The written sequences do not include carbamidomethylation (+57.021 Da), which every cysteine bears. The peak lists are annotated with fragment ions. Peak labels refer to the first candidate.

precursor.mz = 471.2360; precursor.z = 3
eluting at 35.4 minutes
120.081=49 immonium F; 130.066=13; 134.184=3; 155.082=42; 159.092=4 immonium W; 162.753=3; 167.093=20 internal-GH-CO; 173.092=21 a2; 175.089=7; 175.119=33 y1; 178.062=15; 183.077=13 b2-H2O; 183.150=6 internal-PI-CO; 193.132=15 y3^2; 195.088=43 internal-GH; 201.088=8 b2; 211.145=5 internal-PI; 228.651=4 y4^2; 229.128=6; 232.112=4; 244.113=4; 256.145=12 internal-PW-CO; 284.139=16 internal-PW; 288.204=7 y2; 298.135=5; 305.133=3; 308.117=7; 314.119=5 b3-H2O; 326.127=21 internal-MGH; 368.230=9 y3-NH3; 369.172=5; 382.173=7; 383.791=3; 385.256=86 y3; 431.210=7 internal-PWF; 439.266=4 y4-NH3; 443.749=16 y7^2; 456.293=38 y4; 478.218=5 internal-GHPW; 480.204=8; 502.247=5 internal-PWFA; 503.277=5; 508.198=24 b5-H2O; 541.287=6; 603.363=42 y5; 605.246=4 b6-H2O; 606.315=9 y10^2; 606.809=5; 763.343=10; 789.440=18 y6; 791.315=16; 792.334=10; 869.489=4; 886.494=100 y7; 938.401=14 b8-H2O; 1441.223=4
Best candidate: EAMGHPWFAPIR
Reliability: almost certain
Modifications: none; Molecular formula: C66H94N18O15S; Calculated monoisotopic mass: 1410.6867 Da; Precursor error: -0.4 ppm; Backbone bonds with an ion: 8 of 11; Protein match: Casein kinase II subunit alpha (CKA1, P15790); Protein's organism: Saccharomyces cerevisiae; Observed mass: 1410.686 Da; Order not shown by the fragments: E1-A2, M3-H5

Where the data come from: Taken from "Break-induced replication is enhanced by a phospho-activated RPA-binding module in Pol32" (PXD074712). Species in the dataset: Escherichia coli and Saccharomyces cerevisiae. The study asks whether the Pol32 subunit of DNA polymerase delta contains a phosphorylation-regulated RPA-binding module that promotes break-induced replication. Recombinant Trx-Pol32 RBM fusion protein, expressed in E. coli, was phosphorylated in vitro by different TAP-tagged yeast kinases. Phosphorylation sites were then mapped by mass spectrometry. The sample: material: recombinant Trx-Pol32 RBM (aa 248-264) fusion protein expressed in E. coli; treatment: in vitro kinase reaction with TAP-tagged Cka2. Cleaved with trypsin. Acquired on Orbitrap Exploris 480 with HCD.